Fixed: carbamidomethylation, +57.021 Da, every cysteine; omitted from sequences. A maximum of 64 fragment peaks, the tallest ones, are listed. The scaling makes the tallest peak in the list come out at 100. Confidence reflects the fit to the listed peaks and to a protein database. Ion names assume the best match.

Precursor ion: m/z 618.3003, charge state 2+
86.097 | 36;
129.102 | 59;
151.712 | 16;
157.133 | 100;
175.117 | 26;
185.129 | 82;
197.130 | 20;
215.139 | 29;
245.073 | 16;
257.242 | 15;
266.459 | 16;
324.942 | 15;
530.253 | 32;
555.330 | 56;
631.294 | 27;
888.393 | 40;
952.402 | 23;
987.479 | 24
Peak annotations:
175.117 → y1 +R
530.253 → y4 +PEE
631.294 → y5 +T
952.402 → y8 +SSM[Oxidation]
185.129 → b2 +AI
888.393 → y8-CH4SO
157.133 → a2
86.097 → imm. L/I
What it could be:
* AIVSSM[Oxidation]TPEER (99%)
Mods: oxidation on M6
Calculated monoisotopic mass: 1234.5864 Da
Share of listed intensity explained: 58%
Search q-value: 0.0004
From protein: Signal recognition particle protein (ffh, A0A0H2UQC2)
Residues: 378-388
Neutral mass: 1234.586 Da

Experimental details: Taxonomy: Streptococcus pneumoniae TIGR4. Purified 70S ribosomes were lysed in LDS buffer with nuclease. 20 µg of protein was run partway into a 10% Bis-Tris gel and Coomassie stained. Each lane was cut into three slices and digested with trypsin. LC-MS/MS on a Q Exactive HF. The sample: strain: TIGR4; material: purified 70S ribosome; extract: in-gel trypsin digest, three gel slices. The protease here was trypsin. The instrument in this experiment was Q Exactive HF.